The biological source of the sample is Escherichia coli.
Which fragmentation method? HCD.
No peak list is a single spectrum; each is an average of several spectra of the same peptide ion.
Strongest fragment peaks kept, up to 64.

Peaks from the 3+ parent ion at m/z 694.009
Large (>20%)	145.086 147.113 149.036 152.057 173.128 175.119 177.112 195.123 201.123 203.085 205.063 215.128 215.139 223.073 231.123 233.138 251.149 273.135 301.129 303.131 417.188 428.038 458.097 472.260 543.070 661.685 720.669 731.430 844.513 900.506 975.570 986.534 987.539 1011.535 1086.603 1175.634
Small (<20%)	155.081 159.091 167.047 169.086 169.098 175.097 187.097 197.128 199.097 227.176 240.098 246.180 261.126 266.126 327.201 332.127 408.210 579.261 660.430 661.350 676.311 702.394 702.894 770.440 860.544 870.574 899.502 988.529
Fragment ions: y(1)+ 175.119, b(2)+ 266.126, y(7)++ 408.210, b(5)+ 579.261, parent-H3PO4+++ 661.350, parent-H3PO4+++ 13C 661.685, b(6)+ 676.311, b(13)-H3PO4++ 702.394, b(13)-H3PO4++ 13C 702.894, y(9)+ 1011.535
Candidate peptides:
  HQQGQPLS[Phospho]LPVHVADAFR (90%)
Chemical formula: C89H139N28O28P
Monoisotopic mass: 2079.0051 Da
Intensity explained: 12%
Source protein: Aminopeptidase N (pepN, P04825)
Location: 583-600
Order not fixed by the main ion series: H1-Q2, Q3-Q5, L7-L9, P10-V11, H12-F17